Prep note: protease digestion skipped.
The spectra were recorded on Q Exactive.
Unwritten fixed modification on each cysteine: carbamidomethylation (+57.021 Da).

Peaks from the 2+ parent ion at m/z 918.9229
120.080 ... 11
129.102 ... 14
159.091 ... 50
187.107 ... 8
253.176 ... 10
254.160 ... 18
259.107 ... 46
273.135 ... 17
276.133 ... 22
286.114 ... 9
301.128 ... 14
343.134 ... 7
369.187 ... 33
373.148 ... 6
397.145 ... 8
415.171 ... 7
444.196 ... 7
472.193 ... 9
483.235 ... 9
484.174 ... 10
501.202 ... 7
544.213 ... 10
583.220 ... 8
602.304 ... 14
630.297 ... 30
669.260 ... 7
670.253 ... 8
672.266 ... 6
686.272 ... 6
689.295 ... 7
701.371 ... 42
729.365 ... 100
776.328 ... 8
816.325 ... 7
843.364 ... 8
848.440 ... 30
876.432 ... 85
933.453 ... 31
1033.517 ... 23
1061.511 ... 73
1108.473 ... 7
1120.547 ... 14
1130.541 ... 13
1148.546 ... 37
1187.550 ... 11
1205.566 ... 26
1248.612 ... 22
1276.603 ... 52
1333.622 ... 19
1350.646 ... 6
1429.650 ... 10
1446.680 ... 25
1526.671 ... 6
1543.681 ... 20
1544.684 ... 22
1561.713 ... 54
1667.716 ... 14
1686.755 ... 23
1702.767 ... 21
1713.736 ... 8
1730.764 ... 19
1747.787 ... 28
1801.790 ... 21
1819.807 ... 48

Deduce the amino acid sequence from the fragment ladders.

Precursor: m/z 918.9229; charge: 2+; neutral mass: 1835.831 Da.

Stepping through the y ions from the C-terminus, beginning from water plus a proton (19.018):
y2 276.133: +257.115 = a mass that would fit A + W, or E + Q
y? 689.295: +413.162 = unidentified residues
y? 776.328: +87.033 = S
y? 1108.473: +332.145 = unidentified residues
Last y -> MH+ (whole peptide): 728.37 = unidentified residues

From the N-terminus, the b series, with one proton (1.007) as its origin:
b2 254.160: +253.153 = a mass that would fit P + R
b3 369.187: +115.027 = D
b4 483.235: +114.048 = N
b5 630.297: +147.062 = F
b6 729.365: +99.068 = V
b7 876.432: +147.067 = F
b8 933.453: +57.021 = G
b9 1061.511: +128.058 = Q
b10 1148.546: +87.035 = S
b11 1205.566: +57.020 = G
b12 1276.603: +71.037 = A
b13 1333.622: +57.019 = G
b15 1561.713: +228.091 = a mass that would fit M + P, or N + N
b16 1747.787: +186.074 = W
The gap from the last b ion to the whole peptide (MH+, less water) is 71.04, which corresponds to A

These steps get as far as [253.153]DNFVFGQSGAG[228.091]WA, leaving the gaps open.

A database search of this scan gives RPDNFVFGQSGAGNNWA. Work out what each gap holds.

Gap 253.153 -> RP (253.154)
Gap 228.091 -> NN (228.086)
Whole peptide: calculated 1835.834 Da, measured 1835.831.

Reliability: 99%
Interpreted peaks: 729.365 [b6] | 876.432 [b7] | 1061.511 [b9] | 1561.713 [b15] | 1276.603 [b12] | 159.091 [imm. W] | 701.371 [a6] | 1148.546 [b10] | 369.187 [b3] | 933.453 [b8] | 630.297 [b5] | 848.440 [a7] | 1747.787 [b16] | 1205.566 [b11] | 1033.517 [a9] | 1248.612 [a12] | 276.133 [y2] | 1544.684 [b15-17] | 1730.764 [b16-17] | 1333.622 [b13] | 254.160 [b2] | 273.135 [NW-28 internal] | 301.128 [NW internal] | 1120.547 [a10] | 602.304 [a5] | 1130.541 [b10-18] | 120.080 [imm. F] | 1187.550 [b11-18] | 544.213 [y5-17] | 1429.650 [b14-18] | 472.193 [GNNW internal] | 483.235 [b4] | 286.114 [GNN internal] | 776.328 [y8] | 689.295 [y7] | 1108.473 [y11] | 415.171 [NNW internal] | 373.148 [y3-17] | 672.266 [y7-17]